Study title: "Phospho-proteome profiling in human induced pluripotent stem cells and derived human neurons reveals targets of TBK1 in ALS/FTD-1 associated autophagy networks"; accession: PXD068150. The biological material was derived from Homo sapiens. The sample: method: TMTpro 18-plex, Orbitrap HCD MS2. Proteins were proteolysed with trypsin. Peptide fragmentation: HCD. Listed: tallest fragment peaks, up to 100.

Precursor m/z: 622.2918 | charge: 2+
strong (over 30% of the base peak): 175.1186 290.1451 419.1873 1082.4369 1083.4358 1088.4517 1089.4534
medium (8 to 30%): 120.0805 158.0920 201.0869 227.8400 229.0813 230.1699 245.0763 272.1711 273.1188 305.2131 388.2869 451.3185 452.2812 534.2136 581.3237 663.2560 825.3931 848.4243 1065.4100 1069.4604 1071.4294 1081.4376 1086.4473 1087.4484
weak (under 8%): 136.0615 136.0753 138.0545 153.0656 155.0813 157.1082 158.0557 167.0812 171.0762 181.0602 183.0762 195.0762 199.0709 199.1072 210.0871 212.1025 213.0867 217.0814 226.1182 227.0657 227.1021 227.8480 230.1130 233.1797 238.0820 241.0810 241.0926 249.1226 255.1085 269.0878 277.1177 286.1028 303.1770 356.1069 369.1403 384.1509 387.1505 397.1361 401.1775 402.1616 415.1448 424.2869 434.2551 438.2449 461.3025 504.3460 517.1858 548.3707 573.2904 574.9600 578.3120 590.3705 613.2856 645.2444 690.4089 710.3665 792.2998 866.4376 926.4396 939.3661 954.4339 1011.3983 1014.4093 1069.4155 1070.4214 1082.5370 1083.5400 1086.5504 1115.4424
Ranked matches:
1) (tmtpro)-FEEDEDR (0.99)
Modifications: a TMTpro tag on the N-terminus | Calculated monoisotopic mass: 1242.5689 Da | Precursor error: +0.1 ppm | Matched intensity: 40% | From protein: Inositol hexakisphosphate kinase 2 (IP6K2, Q9UHH9) | Precursor neutral mass: 1242.569 Da | Order not shown by the fragments: none
Peaks accounted for:
175.1186 → y1
290.1451 → y2
419.1873 → y3
534.2136 → y4
663.2560 → y5
792.2998 → y6
452.2812 → b1
581.3237 → b2
710.3665 → b3
825.3931 → b4
954.4339 → b5
1069.4604 → b6
157.1082 → y1-H2O
158.0920 → y1-NH3
273.1188 → y2-NH3
401.1775 → y3-H2O
402.1616 → y3-NH3
517.1858 → y4-NH3
645.2444 → y5-H2O
424.2869 → a1
926.4396 → a5
613.2856 → p-H2O^2+
120.0805 → F immonium
305.2131 → cleaved tag